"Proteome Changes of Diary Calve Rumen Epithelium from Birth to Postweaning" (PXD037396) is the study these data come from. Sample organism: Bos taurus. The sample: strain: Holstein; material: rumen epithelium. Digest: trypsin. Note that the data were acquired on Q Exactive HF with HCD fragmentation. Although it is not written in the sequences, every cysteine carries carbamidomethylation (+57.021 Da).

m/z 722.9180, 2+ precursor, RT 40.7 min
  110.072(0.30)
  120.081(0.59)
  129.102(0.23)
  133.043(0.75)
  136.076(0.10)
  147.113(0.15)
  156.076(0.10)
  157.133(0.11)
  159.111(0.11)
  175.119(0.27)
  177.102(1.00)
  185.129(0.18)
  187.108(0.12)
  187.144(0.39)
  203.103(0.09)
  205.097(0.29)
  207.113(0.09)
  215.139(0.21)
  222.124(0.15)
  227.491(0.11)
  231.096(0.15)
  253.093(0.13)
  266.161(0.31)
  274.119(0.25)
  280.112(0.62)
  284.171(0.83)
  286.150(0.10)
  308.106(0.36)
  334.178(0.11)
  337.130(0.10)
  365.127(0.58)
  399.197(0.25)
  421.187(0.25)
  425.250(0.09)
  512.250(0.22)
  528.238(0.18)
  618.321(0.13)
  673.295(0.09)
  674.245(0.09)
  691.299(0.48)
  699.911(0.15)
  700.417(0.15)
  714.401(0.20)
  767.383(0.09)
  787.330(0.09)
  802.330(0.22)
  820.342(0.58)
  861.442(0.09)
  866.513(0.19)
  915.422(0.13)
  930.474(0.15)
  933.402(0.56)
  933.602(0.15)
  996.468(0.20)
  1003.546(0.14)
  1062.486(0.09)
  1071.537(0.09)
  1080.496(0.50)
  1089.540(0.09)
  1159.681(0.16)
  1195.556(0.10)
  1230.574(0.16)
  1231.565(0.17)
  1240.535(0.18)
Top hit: REPEPPLAIPGLR
Assignment confidence: 90%
Calculated monoisotopic mass: 1443.8198 Da | Precursor error: +1.1 ppm | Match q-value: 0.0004 | Organism: Bos taurus | Observed mass: 1443.821 Da | Order not shown by the fragments: R1-E2, P3-E4, P5-I9, P10-L12
Peak annotations:
y_1	175.119
b_4	512.250
precursor-NH3^2+	714.401
y_11	1159.681
y_9	933.602
b_9	1003.546
b_2	286.150
y_4-NH3	425.250